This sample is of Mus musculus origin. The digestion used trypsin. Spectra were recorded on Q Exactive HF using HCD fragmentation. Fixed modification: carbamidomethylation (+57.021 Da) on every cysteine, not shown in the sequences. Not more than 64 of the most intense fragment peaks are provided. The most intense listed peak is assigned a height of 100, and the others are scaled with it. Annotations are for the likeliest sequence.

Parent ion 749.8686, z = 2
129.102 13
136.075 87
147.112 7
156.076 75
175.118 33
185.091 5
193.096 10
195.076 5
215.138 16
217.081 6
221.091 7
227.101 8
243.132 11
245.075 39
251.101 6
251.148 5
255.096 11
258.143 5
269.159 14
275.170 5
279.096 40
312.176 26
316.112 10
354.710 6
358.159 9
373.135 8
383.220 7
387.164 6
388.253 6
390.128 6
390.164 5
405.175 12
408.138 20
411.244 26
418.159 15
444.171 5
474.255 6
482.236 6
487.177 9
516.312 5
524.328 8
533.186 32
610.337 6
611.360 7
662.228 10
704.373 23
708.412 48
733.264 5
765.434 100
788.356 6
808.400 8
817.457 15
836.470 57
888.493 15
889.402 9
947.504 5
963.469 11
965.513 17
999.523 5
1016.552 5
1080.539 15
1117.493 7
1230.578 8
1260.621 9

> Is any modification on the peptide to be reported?
Modifications to report: none.

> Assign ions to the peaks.
156.076,y1
269.159,y2
610.337,y5
963.469,y8
482.236,y8++
221.091,b2
788.356,b7
889.402,b8
1117.493,b10
1230.578,b11
251.148,y2-H2O
808.400,y7-H2O
405.175,b4-H2O
193.096,a2
136.075,imm(Y)

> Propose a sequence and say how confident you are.
GYTTIHDTPMLLH (very high)

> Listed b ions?
b2, b7, b8, b10 and b11.

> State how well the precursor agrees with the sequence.
The computed m/z is 749.8716; the error is therefore -4.0 ppm.